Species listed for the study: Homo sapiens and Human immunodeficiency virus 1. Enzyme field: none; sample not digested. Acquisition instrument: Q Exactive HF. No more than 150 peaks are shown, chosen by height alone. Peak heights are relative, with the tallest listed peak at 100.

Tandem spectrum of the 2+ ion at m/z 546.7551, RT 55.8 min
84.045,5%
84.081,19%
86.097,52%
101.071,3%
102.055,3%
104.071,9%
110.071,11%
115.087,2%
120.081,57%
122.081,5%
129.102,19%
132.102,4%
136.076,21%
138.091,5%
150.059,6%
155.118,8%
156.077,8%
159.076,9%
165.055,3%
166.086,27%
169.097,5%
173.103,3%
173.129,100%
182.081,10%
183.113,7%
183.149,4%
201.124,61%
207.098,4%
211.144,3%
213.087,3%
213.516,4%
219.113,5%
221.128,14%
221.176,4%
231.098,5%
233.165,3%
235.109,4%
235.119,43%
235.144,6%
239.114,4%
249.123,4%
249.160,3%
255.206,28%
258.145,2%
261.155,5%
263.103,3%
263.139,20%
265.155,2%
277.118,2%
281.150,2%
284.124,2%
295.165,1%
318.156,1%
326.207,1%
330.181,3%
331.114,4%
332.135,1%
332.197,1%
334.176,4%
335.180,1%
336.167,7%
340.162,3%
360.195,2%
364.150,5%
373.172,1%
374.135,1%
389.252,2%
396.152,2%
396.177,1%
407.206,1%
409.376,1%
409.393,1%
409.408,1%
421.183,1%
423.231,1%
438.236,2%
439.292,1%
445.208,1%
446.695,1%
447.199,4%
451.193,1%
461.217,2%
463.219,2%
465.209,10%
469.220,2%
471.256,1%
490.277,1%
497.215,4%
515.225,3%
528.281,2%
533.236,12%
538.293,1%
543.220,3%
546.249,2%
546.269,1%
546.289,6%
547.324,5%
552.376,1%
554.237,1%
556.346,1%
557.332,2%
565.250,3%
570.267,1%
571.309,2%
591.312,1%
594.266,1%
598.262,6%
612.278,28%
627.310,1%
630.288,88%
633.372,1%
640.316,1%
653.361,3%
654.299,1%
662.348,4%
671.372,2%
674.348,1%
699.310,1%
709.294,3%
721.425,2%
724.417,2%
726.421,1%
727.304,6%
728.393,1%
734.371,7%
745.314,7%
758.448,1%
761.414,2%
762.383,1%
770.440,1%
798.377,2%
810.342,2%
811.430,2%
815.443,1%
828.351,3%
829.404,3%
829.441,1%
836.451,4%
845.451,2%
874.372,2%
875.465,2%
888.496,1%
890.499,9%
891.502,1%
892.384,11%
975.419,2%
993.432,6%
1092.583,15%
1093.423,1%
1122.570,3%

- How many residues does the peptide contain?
  9 residues in total.

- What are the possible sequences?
  1. VTFDPHTEF 99%

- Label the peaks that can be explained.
  * 84.045 = imm. E-H2O
* 102.055 = imm. E
* 110.071 = imm. H
* 120.081 = imm. F
* 166.086 = y1+
* 173.129 = a2+
* 183.113 = b2-H2O+
* 201.124 = b2+
* 213.087 = internal DP
* 221.128 = internal TF-CO
* 231.098 = internal TE
* 235.109 = internal FD-CO
* 235.119 = internal PH
* 239.114 = internal HT
* 249.123 = internal TF
* 263.103 = internal FD
* 277.118 = y2-H2O+
* 318.156 = internal PHT-H2O
* 330.181 = b3-H2O+
* 336.167 = internal PHT
* 340.162 = b6-H2O++
* 364.150 = internal TFD
* 396.177 = y3+
* 445.208 = b4-H2O+
* 446.695 = y7++
* 451.193 = internal DPHT
* 463.219 = b4+
* 465.209 = internal PHTE
* 497.215 = y8++
* 515.225 = y4-H2O+
* 533.236 = y4+
* 612.278 = y5-H2O+
* 630.288 = y5+
* 727.304 = y6-H2O+
* 745.314 = y6+
* 798.377 = b7+
* 874.372 = y7-H2O+
* 892.384 = y7+
* 975.419 = y8-H2O+
* 993.432 = y8+

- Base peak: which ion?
  Assignment for m/z 173.129: a2+, i.e. the first 2 residues (VT), charge 1+, minus CO.

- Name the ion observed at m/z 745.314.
  That peak, m/z 745.314, is y6+: the last 6 residues (DPHTEF), charge 1+.

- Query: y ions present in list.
  y1, y3, y4, y5, y6, y7 and y8.

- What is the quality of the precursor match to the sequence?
  Theoretical m/z = 546.7535, thus error = +3.0 ppm.